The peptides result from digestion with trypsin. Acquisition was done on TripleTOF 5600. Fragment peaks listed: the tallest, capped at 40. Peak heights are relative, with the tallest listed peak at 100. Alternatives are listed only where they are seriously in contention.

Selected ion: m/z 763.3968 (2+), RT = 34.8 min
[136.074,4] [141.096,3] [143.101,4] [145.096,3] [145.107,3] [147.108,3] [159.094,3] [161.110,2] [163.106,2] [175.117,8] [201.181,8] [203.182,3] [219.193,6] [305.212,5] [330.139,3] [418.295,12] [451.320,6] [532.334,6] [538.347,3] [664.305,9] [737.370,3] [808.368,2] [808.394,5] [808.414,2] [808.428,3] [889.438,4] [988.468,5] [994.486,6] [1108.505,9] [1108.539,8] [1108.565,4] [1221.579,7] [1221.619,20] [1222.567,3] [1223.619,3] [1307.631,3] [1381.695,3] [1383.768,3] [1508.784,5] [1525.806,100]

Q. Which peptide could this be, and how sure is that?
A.
1. [iTRAQ8plex]-LNWASFGVGDR | secure, 99%

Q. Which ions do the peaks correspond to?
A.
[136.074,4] [unknown] [141.096,3] [unknown] [143.101,4] [unknown] [145.096,3] [unknown] [145.107,3] [unknown] [147.108,3] [unknown] [159.094,3] [immonium W] [161.110,2] [unknown] [163.106,2] [unknown] [175.117,8] [y_1] [201.181,8] [unknown] [203.182,3] [unknown] [219.193,6] [unknown] [305.212,5] [cleaved tag] [330.139,3] [y_3-NH3] [418.295,12] [b_1] [451.320,6] [unknown] [532.334,6] [b_2] [538.347,3] [unknown] [664.305,9] [unknown] [737.370,3] [y_7] [808.368,2] [unknown] [808.394,5] [y_8] [808.414,2] [unknown] [808.428,3] [unknown] [889.438,4] [unknown] [988.468,5] [unknown] [994.486,6] [y_9] [1108.505,9] [y_10] [1108.539,8] [unknown] [1108.565,4] [unknown] [1221.579,7] [unknown] [1221.619,20] [unknown] [1222.567,3] [unknown] [1223.619,3] [unknown] [1307.631,3] [unknown] [1381.695,3] [unknown] [1383.768,3] [unknown] [1508.784,5] [unknown] [1525.806,100] [prec]